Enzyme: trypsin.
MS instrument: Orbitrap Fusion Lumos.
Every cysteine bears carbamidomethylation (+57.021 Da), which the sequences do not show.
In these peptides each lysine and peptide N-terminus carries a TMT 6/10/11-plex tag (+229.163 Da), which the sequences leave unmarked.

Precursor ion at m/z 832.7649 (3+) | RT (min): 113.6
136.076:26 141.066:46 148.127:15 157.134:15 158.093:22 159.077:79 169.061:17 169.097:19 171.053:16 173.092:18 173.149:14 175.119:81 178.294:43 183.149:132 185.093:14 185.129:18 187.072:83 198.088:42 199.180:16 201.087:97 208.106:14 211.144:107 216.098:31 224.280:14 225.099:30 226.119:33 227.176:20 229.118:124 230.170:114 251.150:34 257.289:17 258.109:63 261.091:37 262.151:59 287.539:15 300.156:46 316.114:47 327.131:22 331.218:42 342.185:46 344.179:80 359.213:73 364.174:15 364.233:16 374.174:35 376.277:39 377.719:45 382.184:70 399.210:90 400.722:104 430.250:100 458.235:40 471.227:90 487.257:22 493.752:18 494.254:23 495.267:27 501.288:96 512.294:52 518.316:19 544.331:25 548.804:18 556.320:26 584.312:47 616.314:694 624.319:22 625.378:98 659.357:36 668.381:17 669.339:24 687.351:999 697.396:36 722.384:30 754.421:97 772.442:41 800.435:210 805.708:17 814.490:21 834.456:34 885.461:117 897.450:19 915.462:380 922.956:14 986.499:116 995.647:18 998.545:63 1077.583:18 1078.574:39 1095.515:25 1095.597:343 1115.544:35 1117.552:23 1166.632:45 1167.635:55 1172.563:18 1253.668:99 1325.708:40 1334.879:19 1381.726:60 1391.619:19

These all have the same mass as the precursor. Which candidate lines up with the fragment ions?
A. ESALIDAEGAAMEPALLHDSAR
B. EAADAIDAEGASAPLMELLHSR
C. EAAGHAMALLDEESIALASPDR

B, that is, EAADAIDAEGASAPLMELLHSR. How many b and y ions match? 2 for A, 22 for B and 5 for C.

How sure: 0.99
Assigned peaks:
AS-H2O internal 141.066
AI-CO internal 157.134
y1-NH3 158.093
AS internal 159.077
AP internal 169.097
AE-CO internal 173.092
y1 175.119
PL-CO internal 183.149
AI internal 185.129
AD internal 187.072
GAS-H2O internal 198.088
LL-CO internal 199.180
AE internal 201.087
PL internal 211.144
GAS internal 216.098
HS internal 225.099
LL internal 227.176
ID internal 229.118
intact tag 230.170
LH internal 251.150
AAD internal 258.109
ME internal 261.091
y2 262.151
DAI internal 300.156
DAE internal 316.114
a1 331.218
PLM internal 342.185
b1 359.213
LLH internal 364.233
LME internal 374.174
y3-NH3 382.184
y3 399.210
b2 430.250
PLME internal 471.227
LMEL internal 487.257
y4-NH3 495.267
b3 501.288
y4 512.294
PLMEL internal 584.312
b4 616.314
y5 625.378
a5 659.357
b5-H2O 669.339
b5 687.351
PLMELL internal 697.396
y6 754.421
a6 772.442
b6 800.435
y7 885.461
b7-H2O 897.450
b7 915.462
b8 986.499
y8 998.545
y9-H2O 1077.583
y9-NH3 1078.574
y9 1095.597
b9 1115.544
y10 1166.632
y10 13C 1167.635
b10 1172.563
y11 1253.668
y13 1381.726